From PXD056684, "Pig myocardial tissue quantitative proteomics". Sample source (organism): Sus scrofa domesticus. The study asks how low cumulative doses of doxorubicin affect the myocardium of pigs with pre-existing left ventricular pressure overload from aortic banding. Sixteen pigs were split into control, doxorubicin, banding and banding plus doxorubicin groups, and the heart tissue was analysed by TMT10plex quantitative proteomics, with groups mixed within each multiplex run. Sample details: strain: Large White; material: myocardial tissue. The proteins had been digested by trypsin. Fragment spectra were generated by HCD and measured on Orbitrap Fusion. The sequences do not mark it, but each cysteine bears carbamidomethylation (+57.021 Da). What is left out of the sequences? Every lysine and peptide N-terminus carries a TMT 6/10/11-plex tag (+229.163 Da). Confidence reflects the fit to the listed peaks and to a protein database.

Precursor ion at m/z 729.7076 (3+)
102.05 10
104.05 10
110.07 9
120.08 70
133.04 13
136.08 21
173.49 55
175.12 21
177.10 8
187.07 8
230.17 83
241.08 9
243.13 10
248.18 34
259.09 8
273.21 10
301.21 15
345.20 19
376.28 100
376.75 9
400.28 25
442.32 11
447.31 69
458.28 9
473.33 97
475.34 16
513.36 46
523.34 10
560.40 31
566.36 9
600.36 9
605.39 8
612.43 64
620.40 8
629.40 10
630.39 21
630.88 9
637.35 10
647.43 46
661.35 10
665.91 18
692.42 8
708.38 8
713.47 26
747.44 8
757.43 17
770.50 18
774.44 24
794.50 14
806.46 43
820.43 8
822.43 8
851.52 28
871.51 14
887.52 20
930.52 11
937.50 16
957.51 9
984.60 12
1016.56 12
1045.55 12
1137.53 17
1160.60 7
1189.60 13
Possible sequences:
  VLYSNMLGEENAYLWR (probable, 90%)
Chemical formula: C97[13C]4H152N23[15N]O28S | Calculated monoisotopic mass: 2186.1033 Da | Error: -1.1 ppm | Matched intensity: 19% | Bonds covered: 10 of 15 | Residues whose order the peaks leave open: V1-L2, G8-E10, Y13-W15
Peak assignments: [(102.05, "imm. E"), (104.05, "imm. M"), (136.08, "imm. Y"), (175.12, "y_1"), (230.17, "intact tag"), (442.32, "b_2"), (605.39, "b_3"), (637.35, "y_4"), (692.42, "b_4"), (708.38, "y_5"), (806.46, "b_5"), (822.43, "y_6"), (937.50, "b_6"), (1137.53, "y_9")]
Likely also present: AVLVTGCDSGFGFSLAK, 3+, precursor 729.73. Ions: y_1 376.28, b_2 400.28, y_2 447.31, b_3 513.36, y_3 560.40, b_4 612.43, y_4 647.43, b_5 713.47, b_6 770.50, y_5 794.50, y_6 851.52, b_7 930.52, b_8 1045.55, b_10 1189.60